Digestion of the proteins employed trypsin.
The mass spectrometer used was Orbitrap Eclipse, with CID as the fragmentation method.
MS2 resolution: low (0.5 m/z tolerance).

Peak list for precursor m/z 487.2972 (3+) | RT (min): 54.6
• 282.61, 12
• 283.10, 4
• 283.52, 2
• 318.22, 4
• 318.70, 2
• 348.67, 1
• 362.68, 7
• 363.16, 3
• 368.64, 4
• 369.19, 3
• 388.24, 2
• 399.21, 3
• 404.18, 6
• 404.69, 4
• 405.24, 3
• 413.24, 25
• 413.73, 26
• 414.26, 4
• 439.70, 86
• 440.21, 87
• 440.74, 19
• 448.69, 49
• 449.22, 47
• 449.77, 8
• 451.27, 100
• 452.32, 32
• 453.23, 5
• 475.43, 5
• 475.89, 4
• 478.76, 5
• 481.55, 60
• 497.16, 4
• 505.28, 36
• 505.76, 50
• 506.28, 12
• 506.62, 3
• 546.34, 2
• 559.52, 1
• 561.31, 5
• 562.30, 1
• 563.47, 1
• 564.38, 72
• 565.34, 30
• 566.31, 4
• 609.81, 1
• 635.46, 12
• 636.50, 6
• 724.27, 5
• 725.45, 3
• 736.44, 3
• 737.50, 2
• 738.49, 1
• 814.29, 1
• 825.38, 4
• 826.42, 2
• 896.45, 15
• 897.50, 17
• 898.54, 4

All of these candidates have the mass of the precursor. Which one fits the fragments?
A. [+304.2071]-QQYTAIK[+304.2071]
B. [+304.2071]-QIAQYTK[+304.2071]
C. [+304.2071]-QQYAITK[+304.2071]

The answer is A.

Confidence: confident, 99%
Explained peaks:
mz,ion
451.27,y1
564.38,y2
282.61,y2++
635.46,y3
736.44,y4
368.64,y4++
561.31,b2
724.27,b3
825.38,b4
413.24,b4++
896.45,b5
448.69,b5++
505.76,b6++
439.70,b5-H2O++
481.55,precursor-H2O+++
452.32,y1 isotope
562.30,b2 isotope
565.34,y2 isotope
636.50,y3 isotope
737.50,y4 isotope
826.42,b4 isotope